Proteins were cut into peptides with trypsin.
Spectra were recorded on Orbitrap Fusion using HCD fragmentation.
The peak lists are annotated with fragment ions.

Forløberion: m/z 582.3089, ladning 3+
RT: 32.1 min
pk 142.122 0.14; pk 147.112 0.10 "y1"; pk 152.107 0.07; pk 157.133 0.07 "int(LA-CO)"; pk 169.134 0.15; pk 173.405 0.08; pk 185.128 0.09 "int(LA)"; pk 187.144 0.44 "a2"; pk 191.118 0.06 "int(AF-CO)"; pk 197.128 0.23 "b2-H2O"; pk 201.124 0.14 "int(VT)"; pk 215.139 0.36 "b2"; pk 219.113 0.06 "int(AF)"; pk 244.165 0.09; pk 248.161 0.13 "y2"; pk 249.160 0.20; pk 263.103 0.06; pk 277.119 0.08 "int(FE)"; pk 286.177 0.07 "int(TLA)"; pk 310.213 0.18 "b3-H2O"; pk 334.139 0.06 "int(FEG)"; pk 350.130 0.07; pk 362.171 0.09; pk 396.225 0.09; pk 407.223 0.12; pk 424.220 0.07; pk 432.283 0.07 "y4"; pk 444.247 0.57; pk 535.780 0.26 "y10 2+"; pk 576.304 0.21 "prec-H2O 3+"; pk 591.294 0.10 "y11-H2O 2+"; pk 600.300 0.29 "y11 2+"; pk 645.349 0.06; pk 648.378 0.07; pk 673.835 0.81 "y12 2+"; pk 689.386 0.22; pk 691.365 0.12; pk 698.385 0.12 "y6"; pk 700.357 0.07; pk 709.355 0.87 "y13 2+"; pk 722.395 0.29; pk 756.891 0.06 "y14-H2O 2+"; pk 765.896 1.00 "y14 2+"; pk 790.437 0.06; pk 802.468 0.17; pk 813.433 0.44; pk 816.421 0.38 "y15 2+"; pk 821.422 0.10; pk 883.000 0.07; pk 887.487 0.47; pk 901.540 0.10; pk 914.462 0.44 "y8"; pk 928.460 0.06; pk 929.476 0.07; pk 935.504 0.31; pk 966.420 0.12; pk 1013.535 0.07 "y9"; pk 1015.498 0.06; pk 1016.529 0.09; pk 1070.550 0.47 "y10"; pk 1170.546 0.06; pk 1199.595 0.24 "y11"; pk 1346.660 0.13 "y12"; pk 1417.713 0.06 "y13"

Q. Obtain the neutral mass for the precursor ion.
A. M = (m/z − 1.00728) × 3 = 1743.905 Da.

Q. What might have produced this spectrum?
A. LTLAFEGVTDHEALTK
Conf.: almost certain, 99%

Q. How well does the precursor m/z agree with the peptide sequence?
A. Taking 582.3087 as the calculated m/z, the error equals +0.3 ppm.

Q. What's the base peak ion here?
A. m/z 765.896: y14 2+, the last 14 residues (LAFEGVTDHEALTK), charge 2+.

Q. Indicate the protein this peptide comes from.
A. Putative ABC transporter ATP-binding protein YjjK (yjjK, A0A0D8FV61), residues 540 to 555.